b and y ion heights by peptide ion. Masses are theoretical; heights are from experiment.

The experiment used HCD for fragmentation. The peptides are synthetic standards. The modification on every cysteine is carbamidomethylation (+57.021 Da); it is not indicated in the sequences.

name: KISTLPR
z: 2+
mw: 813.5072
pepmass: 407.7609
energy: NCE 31
x: [175.119, 242.186, 272.172, 385.256, 486.303, 573.336, 686.420]
I: [10, 4, 7, 2, 7, 100, 45]
ann: ["y_1", "b_2", "y_2", "y_3", "y_4", "y_5", "y_6"]

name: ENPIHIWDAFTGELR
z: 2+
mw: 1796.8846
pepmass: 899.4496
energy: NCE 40
x: [175.119, 244.093, 288.203, 341.146, 454.230, 474.267, 575.315, 591.289, 672.838, 704.373, 722.383, 793.420, 908.447, 1076.516, 1094.526, 1207.611, 1344.670, 1457.754, 1554.806]
I: [38, 100, 44, 22, 10, 7, 8, 17, 4, 4, 10, 94, 30, 3, 92, 47, 39, 4, 1]
ann: ["y_1", "b_2", "y_2", "b_3", "b_4", "y_4", "y_5", "b_5", "y_11^2+", "b_6", "y_6", "y_7", "y_8", "b_9", "y_9", "y_10", "y_11", "y_12", "y_13"]

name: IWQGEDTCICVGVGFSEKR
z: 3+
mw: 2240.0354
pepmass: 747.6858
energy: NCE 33
x: [175.119, 300.171, 303.214, 428.229, 519.289, 626.329, 666.357, 706.345, 723.378, 756.869, 814.382, 822.447, 879.468, 907.414, 971.443, 978.537, 1138.567, 1251.651, 1411.682, 1512.730]
I: [30, 41, 16, 4, 12, 4, 6, 12, 62, 7, 7, 23, 100, 30, 14, 34, 57, 20, 5, 5]
ann: ["y_1", "b_2", "y_2", "b_3", "y_4", "y_11^2+", "y_5", "y_12^2+", "y_6", "y_13^2+", "y_14^2+", "y_7", "y_8", "y_16^2+", "y_17^2+", "y_9", "y_10", "y_11", "y_12", "y_13"]

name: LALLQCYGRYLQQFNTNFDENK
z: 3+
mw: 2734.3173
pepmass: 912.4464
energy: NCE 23
x: [147.113, 185.128, 261.156, 298.213, 390.198, 411.297, 505.225, 538.289, 539.355, 564.751, 619.821, 628.781, 652.294, 676.363, 692.810, 699.386, 740.392, 766.337, 804.422, 830.884, 862.449, 867.384, 877.956, 908.934, 934.977, 937.445, 981.427, 985.501, 1018.977, 1042.523, 1075.572, 1098.992, 1116.057, 1128.496, 1163.021, 1219.563, 1238.635, 1256.554, 1276.105, 1311.624, 1351.719, 1384.613, 1479.778]
I: [3, 29, 12, 65, 6, 21, 12, 18, 12, 6, 32, 12, 6, 15, 9, 9, 29, 15, 47, 3, 6, 21, 18, 6, 9, 29, 41, 6, 29, 6, 6, 82, 6, 38, 100, 47, 12, 24, 26, 9, 18, 18, 9]
ann: ["y_1", "b_2", "y_2", "b_3", "y_3", "b_4", "y_4", "b_9^2+", "b_5", "y_9^2+", "b_10^2+", "y_10^2+", "y_5", "b_11^2+", "y_11^2+", "b_6", "b_12^2+", "y_6", "b_13^2+", "y_13^2+", "b_7", "y_7", "b_14^2+", "y_14^2+", "b_15^2+", "y_15^2+", "y_8", "b_16^2+", "y_16^2+", "b_17^2+", "b_9", "y_17^2+", "b_18^2+", "y_9", "y_18^2+", "y_19^2+", "b_10", "y_10", "y_20^2+", "y_21^2+", "b_11", "y_11", "b_12"]

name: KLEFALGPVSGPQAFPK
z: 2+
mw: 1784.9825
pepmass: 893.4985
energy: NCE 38
x: [147.113, 242.186, 244.166, 371.229, 391.234, 416.222, 428.750, 462.271, 518.297, 589.334, 590.330, 687.382, 702.419, 744.404, 759.440, 831.436, 856.493, 930.504, 955.561, 1027.557, 1042.593, 1084.579, 1099.615, 1197.663, 1268.700, 1324.726, 1395.763, 1415.768]
I: [29, 15, 100, 19, 22, 12, 1, 10, 6, 15, 4, 18, 14, 14, 16, 17, 2, 2, 10, 12, 5, 19, 11, 5, 4, 1, 1, 1]
ann: ["y_1", "b_2", "y_2", "b_3", "y_3", "y_8^2+", "b_8^2+", "y_4", "b_4", "b_5", "y_5", "y_6", "b_6", "y_7", "b_7", "y_8", "b_8", "y_9", "b_9", "y_10", "b_10", "y_11", "b_11", "y_12", "y_13", "b_13", "b_14", "y_14"]

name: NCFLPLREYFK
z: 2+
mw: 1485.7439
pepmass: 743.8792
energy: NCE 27
x: [147.113, 275.081, 294.181, 422.149, 457.245, 476.766, 515.761, 533.308, 535.233, 586.287, 597.292, 606.842, 670.826, 686.858, 742.388, 855.472, 901.471, 952.525, 1030.514, 1065.609, 1193.577, 1212.678, 1340.646]
I: [20, 67, 23, 77, 8, 3, 4, 2, 16, 2, 4, 8, 2, 19, 6, 3, 3, 100, 8, 25, 17, 28, 14]
ann: ["y_1", "b_2", "y_2", "b_3", "y_3", "y_7^2+", "b_8^2+", "y_8^2+", "b_4", "y_4", "b_9^2+", "y_9^2+", "b_10^2+", "y_10^2+", "y_5", "y_6", "b_7", "y_7", "b_8", "y_8", "b_9", "y_9", "b_10"]

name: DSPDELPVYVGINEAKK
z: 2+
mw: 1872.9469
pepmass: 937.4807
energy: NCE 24
x: [147.113, 275.208, 346.245, 415.146, 475.287, 544.189, 589.330, 609.348, 657.273, 665.890, 702.414, 730.411, 754.325, 759.436, 836.451, 853.394, 858.504, 879.967, 1016.457, 1021.568, 1115.526, 1120.636, 1217.689, 1330.773, 1459.816]
I: [2, 1, 2, 2, 1, 25, 5, 9, 41, 5, 2, 4, 2, 18, 37, 4, 10, 15, 3, 11, 5, 3, 100, 7, 1]
ann: ["y_1", "y_2", "y_3", "b_4", "y_4", "b_5", "y_5", "y_11^2+", "b_6", "y_12^2+", "y_6", "y_13^2+", "b_7", "y_7", "y_15^2+", "b_8", "y_8", "y_16^2+", "b_9", "y_9", "b_10", "y_10", "y_11", "y_12", "y_13"]

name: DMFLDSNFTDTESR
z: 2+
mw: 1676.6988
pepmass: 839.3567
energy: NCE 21
x: [175.119, 247.075, 262.151, 391.194, 394.143, 492.241, 507.227, 607.268, 622.254, 642.789, 708.316, 709.286, 716.323, 781.843, 823.329, 855.384, 969.427, 970.398, 1056.459, 1071.445, 1171.486, 1186.472, 1284.570, 1287.520, 1416.562, 1431.639]
I: [4, 37, 15, 11, 93, 14, 31, 21, 21, 15, 48, 16, 71, 4, 7, 30, 29, 23, 54, 5, 100, 4, 43, 3, 2, 7]
ann: ["y_1", "b_2", "y_2", "y_3", "b_3", "y_4", "b_4", "y_5", "b_5", "y_11^2+", "y_6", "b_6", "y_12^2+", "y_13^2+", "b_7", "y_7", "y_8", "b_8", "y_9", "b_9", "y_10", "b_10", "y_11", "b_11", "b_12", "y_12"]

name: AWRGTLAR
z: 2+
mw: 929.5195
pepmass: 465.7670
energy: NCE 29
x: [175.119, 246.156, 258.124, 337.209, 343.193, 359.240, 414.225, 430.248, 460.288, 471.246, 517.309, 572.294, 685.378, 756.415]
I: [100, 6, 34, 16, 2, 5, 17, 7, 8, 2, 86, 10, 42, 68]
ann: ["y_1", "y_2", "b_2", "y_6^2+", "b_6^2+", "y_3", "b_3", "y_7^2+", "y_4", "b_4", "y_5", "b_5", "b_6", "b_7"]

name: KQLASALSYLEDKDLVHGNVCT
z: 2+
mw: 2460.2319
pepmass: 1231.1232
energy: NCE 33
x: [257.161, 280.096, 370.245, 441.282, 528.314, 599.351, 687.288, 712.435, 781.907, 786.356, 799.467, 899.440, 956.512, 962.531, 985.023, 1014.467, 1042.045, 1046.504, 1075.615, 1091.579, 1103.046, 1142.562, 1171.594, 1204.657, 1257.589, 1319.684, 1386.632, 1499.716]
I: [12, 21, 22, 26, 19, 28, 100, 33, 8, 14, 17, 18, 15, 19, 12, 12, 29, 6, 11, 22, 7, 15, 9, 6, 9, 7, 6, 6]
ann: ["b_2", "y_2", "b_3", "b_4", "b_5", "b_6", "y_6", "b_7", "b_14^2+", "y_7", "b_8", "y_8", "b_17^2+", "b_9", "b_18^2+", "y_9", "b_19^2+", "y_19^2+", "b_10", "b_20^2+", "y_20^2+", "y_10", "b_21^2+", "b_11", "y_11", "b_12", "y_12", "y_13"]

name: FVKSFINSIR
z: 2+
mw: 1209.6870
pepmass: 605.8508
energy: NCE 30
x: [175.119, 247.144, 375.235, 462.271, 482.782, 489.278, 532.317, 602.362, 749.430, 836.466, 964.557]
I: [15, 11, 7, 9, 75, 10, 13, 14, 32, 100, 54]
ann: ["y_1", "b_2", "y_3", "b_4", "y_8^2+", "y_4", "y_9^2+", "y_5", "y_6", "b_7", "y_8"]

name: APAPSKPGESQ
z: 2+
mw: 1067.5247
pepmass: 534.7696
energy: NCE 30
x: [147.076, 169.097, 234.108, 240.134, 337.187, 415.206, 450.725, 461.735, 499.251, 517.225, 645.320, 732.352, 829.405, 835.431, 900.442, 922.463]
I: [12, 61, 10, 35, 2, 49, 12, 3, 33, 27, 2, 10, 100, 4, 43, 4]
ann: ["y_1", "b_2", "y_2", "b_3", "b_4", "y_8^2+", "y_9^2+", "b_10^2+", "y_10^2+", "y_5", "y_6", "y_7", "y_8", "b_9", "y_9", "b_10"]